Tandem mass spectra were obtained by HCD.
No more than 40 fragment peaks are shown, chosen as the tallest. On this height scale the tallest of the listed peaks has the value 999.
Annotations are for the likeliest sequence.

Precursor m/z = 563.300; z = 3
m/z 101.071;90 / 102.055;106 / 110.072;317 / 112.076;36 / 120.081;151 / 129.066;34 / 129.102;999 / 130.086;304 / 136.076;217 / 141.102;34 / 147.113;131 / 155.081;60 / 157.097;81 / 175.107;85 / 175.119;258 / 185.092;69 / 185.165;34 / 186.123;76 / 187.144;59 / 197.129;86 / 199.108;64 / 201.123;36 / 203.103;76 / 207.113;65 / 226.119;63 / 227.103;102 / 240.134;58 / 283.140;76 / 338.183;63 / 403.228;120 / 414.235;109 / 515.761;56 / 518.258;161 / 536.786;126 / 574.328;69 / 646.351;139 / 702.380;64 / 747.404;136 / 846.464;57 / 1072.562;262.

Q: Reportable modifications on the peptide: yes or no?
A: No, none.

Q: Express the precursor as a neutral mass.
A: Subtract 1.00728 from the m/z and multiply the result by 3: 1686.878 Da.

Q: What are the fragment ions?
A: y1 175.12; y3 403.23; y4 518.26; y5 646.35; y6 747.40; y7 846.46; y9 1072.56; y9^2+ 536.79; b2 203.10; b2-H2O 185.09; a2 175.11; int(DGKL) 414.24; imm. E 102.06

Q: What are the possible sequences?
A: TTDGKLPEVTKDVER
Confidence: near certain, 99%

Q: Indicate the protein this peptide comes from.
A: Serpin H1 (SERPINH1, P50454), residues 180 to 194.

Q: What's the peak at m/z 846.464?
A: m/z 846.464 is identified as y7, representing the last 7 residues (VTKDVER), charge 1+.

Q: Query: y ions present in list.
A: y1, y3, y4, y5, y6, y7 and y9.

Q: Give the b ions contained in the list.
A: b2.